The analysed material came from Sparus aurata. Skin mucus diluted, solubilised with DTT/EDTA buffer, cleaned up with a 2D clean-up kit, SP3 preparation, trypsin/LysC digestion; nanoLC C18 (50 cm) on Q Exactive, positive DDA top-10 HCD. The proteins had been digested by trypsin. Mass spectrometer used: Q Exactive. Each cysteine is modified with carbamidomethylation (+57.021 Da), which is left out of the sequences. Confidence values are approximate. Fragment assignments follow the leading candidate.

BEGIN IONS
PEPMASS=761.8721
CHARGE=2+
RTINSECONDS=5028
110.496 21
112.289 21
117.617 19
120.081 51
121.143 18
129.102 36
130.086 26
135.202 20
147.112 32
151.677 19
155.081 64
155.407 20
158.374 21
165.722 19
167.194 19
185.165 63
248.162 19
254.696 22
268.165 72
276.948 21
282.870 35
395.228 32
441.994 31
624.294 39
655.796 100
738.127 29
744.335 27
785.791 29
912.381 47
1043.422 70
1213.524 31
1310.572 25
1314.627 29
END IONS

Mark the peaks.
147.11,y1 +K
248.16,y2 +T
395.23,y3 +F
624.29,y6 +GGD
912.38,y8 +CQ
1043.42,y9 +M
1213.52,y11 +GL
1310.57,y12 +P
655.80,y12²⁺
129.10,y1-H2O
130.09,y1-NH3
185.17,a2
155.08,PG internal
268.17,IPG internal
120.08,imm(F)

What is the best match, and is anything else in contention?
VIPGLMCQGGDFTK
Estimated confidence: almost certain

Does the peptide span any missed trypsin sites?
No site was missed.

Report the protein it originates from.
Peptidyl-prolyl cis-trans isomerase (A0A671YKH2), residues 60 to 73.

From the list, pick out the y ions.
y1, y2, y3, y6, y8, y9, y11 and y12.